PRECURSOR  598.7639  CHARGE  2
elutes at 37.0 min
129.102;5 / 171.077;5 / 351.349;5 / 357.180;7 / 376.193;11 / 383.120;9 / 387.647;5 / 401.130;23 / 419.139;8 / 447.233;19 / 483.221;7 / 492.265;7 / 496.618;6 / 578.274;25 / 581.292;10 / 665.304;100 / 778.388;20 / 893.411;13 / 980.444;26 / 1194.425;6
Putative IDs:
  ESSDISMANSR (prob. 99%)
Formula: C45H77N15O21S
Matched intensity: 77%
Bond coverage: 7 of 10
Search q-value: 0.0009
Peak annotations: {"665.304": "y6", "980.444": "y9", "578.274": "y5", "401.130": "b4-H2O", "778.388": "y7", "447.233": "y4", "893.411": "y8", "376.193": "y3", "419.139": "b4"}

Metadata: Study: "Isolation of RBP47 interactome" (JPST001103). Taxon: Arabidopsis thaliana. The study asks whether the stress granule protein TSN acts as a scaffold for stress granule composition in Arabidopsis. GFP-RBP47 protein complexes were immunoprecipitated from leaves of wild-type and tsn1 tsn2 double knockout plants under normal (23°C) or heat stress (39°C, 60 min) conditions. Free-GFP plants were the control, with two biological replicates. Experimental condition: material: leaf; extract: anti-GFP immunoprecipitate, on-bead tryptic digest. Digest: trypsin. Mass spectrometer used: LTQ Orbitrap.